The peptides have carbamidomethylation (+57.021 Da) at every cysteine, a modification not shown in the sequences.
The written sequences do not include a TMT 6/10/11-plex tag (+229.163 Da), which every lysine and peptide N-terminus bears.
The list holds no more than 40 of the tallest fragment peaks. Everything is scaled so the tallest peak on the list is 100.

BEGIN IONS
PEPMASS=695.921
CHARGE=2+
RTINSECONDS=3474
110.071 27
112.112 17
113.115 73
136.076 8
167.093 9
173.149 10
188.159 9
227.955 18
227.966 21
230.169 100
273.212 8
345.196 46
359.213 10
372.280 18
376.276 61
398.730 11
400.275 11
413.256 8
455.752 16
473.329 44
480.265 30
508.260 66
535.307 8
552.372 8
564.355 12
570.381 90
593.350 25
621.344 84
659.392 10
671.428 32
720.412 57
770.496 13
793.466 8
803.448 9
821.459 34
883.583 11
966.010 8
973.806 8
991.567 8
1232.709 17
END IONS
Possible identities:
* DYIVTPPK, 99%
Mods: only the fixed ones
Theoretical neutral mass: 1389.8273 Da
Bonds covered: 7 of 7
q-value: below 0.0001
Organism: Drosophila melanogaster
Measured neutral mass: 1389.827 Da
Ions assigned:
376.28	y1
473.33	y2
570.38	y3
671.43	y4
770.50	y5
883.58	y6
345.20	b1
508.26	b2
621.34	b3
720.41	b4
821.46	b5
552.37	y3-H2O
803.45	b5-H2O
480.27	a2
593.35	a3
793.47	a5
136.08	Y immonium
230.17	cleaved tag

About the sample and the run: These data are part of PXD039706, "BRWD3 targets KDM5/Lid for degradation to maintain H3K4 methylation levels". The material is from Drosophila melanogaster. Conditions of this sample: material: embryos; time: 18-24 h after egg laying; extract: anti-HA immunoprecipitation; mixed conditions: BRWD3-HA IP and Oregon-R control IP, 3 replicates each. Digestion: trypsin. Acquired on Orbitrap Fusion with HCD.